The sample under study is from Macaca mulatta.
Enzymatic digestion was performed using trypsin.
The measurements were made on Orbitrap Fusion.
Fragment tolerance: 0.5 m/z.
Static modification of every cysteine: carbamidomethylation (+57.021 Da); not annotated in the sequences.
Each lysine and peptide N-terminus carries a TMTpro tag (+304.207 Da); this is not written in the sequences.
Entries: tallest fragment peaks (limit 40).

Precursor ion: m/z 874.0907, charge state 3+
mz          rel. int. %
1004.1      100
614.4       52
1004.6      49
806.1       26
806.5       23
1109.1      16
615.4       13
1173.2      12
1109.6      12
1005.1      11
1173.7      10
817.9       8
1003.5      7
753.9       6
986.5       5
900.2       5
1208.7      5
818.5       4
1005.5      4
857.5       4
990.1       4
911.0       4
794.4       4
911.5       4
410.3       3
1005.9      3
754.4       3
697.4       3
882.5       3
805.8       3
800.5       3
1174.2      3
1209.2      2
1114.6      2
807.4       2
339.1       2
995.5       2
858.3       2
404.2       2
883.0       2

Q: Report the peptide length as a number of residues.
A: A total of 20 residues.

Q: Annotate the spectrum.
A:
404.2,y3+
614.4,y5+
615.4,y5+ iso1
697.4,b10++
753.9,b11++
800.5,y6+
817.9,b12++
857.5,y7+
858.3,y7+ iso1
882.5,b13++
911.0,b14++
986.5,y8+
1004.1,b15++
1109.1,b17++
1114.6,y9+
1173.2,b18++

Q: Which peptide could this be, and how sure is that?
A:
1. YLCGAHSDGQLQEGWPIQAW | near certain

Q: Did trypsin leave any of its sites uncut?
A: Count: 0.

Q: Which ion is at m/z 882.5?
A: The peak at m/z 882.5 is the ion b13++, which here means the first 13 residues (YLCGAHSDGQLQE), charge 2+.

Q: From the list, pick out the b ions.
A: b10, b11, b12, b13, b14, b15, b17 and b18.

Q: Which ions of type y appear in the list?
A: y3, y5, y6, y7, y8 and y9.